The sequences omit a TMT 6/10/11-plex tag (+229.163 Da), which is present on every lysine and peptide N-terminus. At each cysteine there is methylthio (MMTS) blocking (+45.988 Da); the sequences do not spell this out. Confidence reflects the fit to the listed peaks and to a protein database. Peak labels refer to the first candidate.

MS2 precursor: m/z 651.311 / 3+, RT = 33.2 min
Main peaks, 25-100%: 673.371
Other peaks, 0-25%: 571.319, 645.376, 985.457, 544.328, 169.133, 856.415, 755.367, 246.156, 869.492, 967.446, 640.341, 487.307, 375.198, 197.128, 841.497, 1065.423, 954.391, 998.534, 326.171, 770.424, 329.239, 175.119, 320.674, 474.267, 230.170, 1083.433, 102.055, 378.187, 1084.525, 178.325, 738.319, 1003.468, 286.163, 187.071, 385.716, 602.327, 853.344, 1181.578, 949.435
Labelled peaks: 175.119 -> y1 | 246.156 -> y2 | 375.198 -> y3 | 474.267 -> y4 | 571.319 -> y5 | 286.163 -> y5^2+ | 738.319 -> y6 | 853.344 -> y7 | 954.391 -> y8 | 1083.433 -> y9 | 329.239 -> b1 | 487.307 -> b3 | 544.328 -> b4 | 673.371 -> b5 | 770.424 -> b6 | 869.492 -> b7 | 998.534 -> b8 | 640.341 -> y6-H3PO4 | 320.674 -> y6-H3PO4^2+ | 755.367 -> y7-H3PO4 | 378.187 -> y7-H3PO4^2+ | 856.415 -> y8-H3PO4 | 985.457 -> y9-H3PO4 | 1065.423 -> y9-H2O | 1084.525 -> y10-H3PO4 | 1181.578 -> y11-H3PO4 | 645.376 -> a5 | 841.497 -> a7 | 169.133 -> int(PV-CO) | 187.071 -> int(GE) | 197.128 -> int(PV) | 326.171 -> int(EPV) | 102.055 -> E immonium | 230.170 -> tag ion
Candidate sequences: {"VGTGEPVETDS(ph)PVEAR": "99%"}
Chemical formula: C76[13C]4H132N20[15N]O33P; Explained intensity: 94%; Taxon: Mus musculus; Order taken from the database: G2-T3

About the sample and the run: Source species: Mus musculus. Recorded for this sample: strain: C57BL/6J; material: quadriceps muscle; extract: TiO2 phosphopeptide enrichment (acetyl-lysine flow-through); sex: female; mixed groups: young, aged, aged + Corylin, pooled reference. Digestion protease: trypsin. Data acquired on Orbitrap Fusion Lumos.